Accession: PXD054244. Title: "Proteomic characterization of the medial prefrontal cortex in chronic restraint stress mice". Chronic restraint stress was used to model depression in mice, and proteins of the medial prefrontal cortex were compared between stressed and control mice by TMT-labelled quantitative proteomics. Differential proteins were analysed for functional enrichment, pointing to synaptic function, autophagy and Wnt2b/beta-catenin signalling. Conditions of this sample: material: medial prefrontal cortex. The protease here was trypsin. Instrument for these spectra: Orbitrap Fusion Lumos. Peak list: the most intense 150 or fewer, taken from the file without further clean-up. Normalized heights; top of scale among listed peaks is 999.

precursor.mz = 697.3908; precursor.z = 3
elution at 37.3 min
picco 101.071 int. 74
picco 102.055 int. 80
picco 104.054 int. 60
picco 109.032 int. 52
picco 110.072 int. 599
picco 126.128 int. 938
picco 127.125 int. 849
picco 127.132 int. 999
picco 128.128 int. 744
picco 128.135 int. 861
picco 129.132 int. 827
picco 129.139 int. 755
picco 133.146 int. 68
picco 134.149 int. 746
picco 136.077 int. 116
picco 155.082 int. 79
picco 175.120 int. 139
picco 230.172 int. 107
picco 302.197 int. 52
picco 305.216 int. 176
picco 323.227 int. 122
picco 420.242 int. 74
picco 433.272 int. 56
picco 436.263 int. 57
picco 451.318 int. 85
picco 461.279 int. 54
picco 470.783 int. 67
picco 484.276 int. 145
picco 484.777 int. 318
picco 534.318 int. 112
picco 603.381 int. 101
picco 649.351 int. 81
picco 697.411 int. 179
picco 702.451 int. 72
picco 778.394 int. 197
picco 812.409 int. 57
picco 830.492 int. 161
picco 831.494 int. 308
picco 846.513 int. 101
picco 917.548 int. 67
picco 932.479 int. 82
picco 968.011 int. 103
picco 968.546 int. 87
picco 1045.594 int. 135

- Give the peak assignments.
  - 175.120: y1 +R
- 846.513: y8
- 917.548: y9 +A
- 1045.594: y10 +Q
- 420.242: b1 +[TMTpro]-D
- 649.351: b3 +TQ
- 778.394: b4 +E
- 932.479: b6 +PG
- 101.071: imm Q
- 102.055: imm E
- 305.216: whole tag
- 126.128: reporter ion
- 127.125: reporter ion
- 127.132: reporter ion
- 128.128: reporter ion
- 128.135: reporter ion
- 129.132: reporter ion
- 129.139: reporter ion
- 133.146: reporter ion
- 134.149: reporter ion

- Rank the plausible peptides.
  {"[TMTpro]-DTQEPGIQAGTVTIISR": 0.99}

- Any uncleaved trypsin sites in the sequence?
  No missed sites.

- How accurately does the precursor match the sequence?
  Taking 697.3853 as the calculated m/z, the error equals +7.9 ppm.